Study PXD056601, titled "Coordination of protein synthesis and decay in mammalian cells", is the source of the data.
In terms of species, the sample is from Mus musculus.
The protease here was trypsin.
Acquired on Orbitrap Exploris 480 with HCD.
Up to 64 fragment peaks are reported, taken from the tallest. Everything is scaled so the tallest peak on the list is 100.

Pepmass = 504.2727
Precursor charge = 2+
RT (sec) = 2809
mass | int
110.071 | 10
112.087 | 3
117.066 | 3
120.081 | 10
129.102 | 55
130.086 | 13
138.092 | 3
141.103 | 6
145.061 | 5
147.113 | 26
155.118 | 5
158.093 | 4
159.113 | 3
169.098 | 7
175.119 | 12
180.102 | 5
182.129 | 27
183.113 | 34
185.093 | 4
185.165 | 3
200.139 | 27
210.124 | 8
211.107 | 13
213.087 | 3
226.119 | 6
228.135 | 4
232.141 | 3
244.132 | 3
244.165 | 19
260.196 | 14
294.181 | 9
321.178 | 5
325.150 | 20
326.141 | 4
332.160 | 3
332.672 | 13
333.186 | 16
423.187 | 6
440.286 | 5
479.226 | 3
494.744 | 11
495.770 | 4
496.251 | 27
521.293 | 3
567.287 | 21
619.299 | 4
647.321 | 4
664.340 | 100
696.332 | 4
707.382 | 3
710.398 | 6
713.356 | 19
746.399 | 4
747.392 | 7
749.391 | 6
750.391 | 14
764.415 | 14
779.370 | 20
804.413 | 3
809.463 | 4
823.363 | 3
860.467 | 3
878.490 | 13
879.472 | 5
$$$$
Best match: GSVGSVTVSSK
Assignment confidence: 90%
Modified residues: none; Chemical formula: C41H74N12O17; Error: +1.3 ppm; Explained intensity: 20%; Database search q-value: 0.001; Protein's organism: Mus musculus
Identified fragments: 117.066: a(2), 129.102: y(1)-H2O, 130.086: y(1)-NH3, 145.061: b(2), 147.113: y(1), 226.119: b(3)-H2O, 244.132: b(3), 321.178: y(3), 521.293: y(5), 746.399: y(8)-H2O, 747.392: y(8)-NH3, 764.415: y(8)
Likely co-fragmented peptide: QVDPAYTGR [z=2] - 175.119: y(1), 228.135: b(2), 232.141: y(2), 333.186: y(3), 496.251: y(4), 567.287: y(5), 664.340: y(6), 779.370: y(7)